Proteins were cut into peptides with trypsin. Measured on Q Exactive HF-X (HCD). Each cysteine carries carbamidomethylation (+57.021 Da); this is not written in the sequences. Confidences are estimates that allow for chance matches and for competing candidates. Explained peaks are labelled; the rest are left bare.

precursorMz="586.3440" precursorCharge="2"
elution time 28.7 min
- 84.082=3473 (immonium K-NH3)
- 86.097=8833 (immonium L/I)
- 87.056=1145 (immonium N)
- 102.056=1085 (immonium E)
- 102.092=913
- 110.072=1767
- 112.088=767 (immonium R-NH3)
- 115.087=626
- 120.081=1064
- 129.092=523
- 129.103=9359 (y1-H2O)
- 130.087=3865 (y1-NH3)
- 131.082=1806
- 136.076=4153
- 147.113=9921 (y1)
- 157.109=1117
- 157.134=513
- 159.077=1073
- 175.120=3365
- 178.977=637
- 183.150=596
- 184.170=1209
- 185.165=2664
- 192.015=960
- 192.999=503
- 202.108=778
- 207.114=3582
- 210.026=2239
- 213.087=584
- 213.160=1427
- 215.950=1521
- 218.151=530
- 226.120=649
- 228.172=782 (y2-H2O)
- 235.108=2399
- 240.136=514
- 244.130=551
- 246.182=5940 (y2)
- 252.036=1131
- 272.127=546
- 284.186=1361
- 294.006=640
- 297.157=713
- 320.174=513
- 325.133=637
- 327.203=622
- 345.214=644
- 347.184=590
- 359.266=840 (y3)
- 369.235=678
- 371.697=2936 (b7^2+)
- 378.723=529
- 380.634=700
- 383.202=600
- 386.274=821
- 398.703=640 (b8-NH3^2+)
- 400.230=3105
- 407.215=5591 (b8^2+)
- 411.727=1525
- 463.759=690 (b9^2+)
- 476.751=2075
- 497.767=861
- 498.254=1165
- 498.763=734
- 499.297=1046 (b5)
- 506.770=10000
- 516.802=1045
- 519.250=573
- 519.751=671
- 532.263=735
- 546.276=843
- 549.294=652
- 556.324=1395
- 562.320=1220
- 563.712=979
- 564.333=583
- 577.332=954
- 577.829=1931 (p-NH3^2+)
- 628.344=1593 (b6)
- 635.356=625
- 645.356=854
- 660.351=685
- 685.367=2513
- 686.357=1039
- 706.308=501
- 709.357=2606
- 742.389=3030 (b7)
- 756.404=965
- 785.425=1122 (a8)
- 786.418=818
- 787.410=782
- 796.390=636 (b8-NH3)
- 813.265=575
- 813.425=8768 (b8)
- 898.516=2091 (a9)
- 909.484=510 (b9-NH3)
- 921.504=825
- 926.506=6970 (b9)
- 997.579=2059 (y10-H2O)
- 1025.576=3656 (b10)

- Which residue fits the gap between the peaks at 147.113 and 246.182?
  With a residue mass of 99.068, valine (V) matches the gap of 99.069.

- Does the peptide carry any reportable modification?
  No, there is none to report.

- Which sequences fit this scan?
  RITGAENALVK
Confidence: 0.99

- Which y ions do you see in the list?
  y1, y2 and y3.

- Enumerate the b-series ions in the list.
  b5, b6, b7, b8, b9 and b10.

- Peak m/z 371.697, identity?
  m/z 371.697: b7^2+, the first 7 residues (RITGAEN), charge 2+.